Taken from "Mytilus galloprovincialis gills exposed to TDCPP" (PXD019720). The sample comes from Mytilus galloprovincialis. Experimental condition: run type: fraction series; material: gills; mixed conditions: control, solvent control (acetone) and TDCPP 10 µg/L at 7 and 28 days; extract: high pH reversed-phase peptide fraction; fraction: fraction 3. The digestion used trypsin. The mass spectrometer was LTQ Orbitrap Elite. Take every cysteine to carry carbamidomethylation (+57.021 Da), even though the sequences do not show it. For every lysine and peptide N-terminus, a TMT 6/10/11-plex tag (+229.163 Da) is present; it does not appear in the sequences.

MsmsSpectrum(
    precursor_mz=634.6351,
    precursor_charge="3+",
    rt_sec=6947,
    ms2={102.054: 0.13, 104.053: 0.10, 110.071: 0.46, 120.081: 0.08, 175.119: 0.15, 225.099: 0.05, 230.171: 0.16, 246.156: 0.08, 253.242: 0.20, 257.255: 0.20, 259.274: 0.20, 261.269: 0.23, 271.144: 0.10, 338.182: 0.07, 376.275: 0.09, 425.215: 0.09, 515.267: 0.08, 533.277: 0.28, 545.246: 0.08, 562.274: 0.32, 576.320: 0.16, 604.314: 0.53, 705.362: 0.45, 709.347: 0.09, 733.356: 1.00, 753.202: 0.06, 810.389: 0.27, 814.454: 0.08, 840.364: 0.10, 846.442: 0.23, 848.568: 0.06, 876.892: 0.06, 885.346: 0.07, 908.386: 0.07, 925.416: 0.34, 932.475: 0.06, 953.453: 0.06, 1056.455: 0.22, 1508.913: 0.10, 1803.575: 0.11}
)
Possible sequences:
- ESSAEIMDTFHSYR, almost certain
Modified residues: only the fixed ones | Elemental formula: C79[13C]4H125N20[15N]O28S | Calculated monoisotopic mass: 1900.8828 Da | Share of listed intensity explained: 75% | Bond coverage: 11 of 13 | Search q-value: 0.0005 | Observed mass: 1900.883 Da | Residues the ladder does not order: E1-S3
Ion assignments: 102.054 -> imm(E), 104.053 -> imm(M), 110.071 -> imm(H), 120.081 -> imm(F), 175.119 -> y1, 225.099 -> internal HS, 230.171 -> tag ion, 338.182 -> y2, 425.215 -> y3, 515.267 -> b3-H2O, 533.277 -> b3, 545.246 -> y4-NH3, 562.274 -> y4, 576.320 -> a4, 604.314 -> b4, 705.362 -> a5, 709.347 -> y5, 733.356 -> b5, 810.389 -> y6, 846.442 -> b6, 908.386 -> y7-NH3, 925.416 -> y7, 1056.455 -> y8